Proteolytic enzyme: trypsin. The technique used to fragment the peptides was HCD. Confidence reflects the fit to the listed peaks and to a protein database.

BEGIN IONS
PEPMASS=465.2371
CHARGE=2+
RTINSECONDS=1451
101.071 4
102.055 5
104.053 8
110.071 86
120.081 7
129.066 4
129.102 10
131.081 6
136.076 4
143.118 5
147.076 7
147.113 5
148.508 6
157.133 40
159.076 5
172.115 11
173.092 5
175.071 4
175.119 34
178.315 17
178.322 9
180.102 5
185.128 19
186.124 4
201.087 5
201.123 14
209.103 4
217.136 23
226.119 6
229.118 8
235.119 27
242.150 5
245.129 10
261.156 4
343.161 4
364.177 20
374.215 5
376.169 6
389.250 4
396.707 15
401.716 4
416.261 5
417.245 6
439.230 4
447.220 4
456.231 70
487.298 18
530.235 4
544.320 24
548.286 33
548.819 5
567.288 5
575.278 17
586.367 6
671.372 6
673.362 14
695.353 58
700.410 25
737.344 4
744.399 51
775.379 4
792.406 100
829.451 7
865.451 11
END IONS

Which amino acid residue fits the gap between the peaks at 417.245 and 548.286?
The residue matching the gap of 131.041 is methionine (M), residue mass 131.040.

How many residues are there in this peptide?
It contains 7 residues.

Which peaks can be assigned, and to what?
175.119 y1 +R, 417.245 y3 +IE, 548.286 y4 +M, 695.353 y5 +F, 792.406 y6 +P, 396.707 y6(2+), 235.119 b2 +HP, 775.379 y6-17, 364.177 b3-18, 737.344 b6-18, 456.231 precursor-18(2+), 245.129 int. PF, 376.169 int. PFM, 102.055 immonium E, 104.053 immonium M, 110.071 immonium H, 120.081 immonium F

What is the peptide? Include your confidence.
HPFMIER (confidence 99%)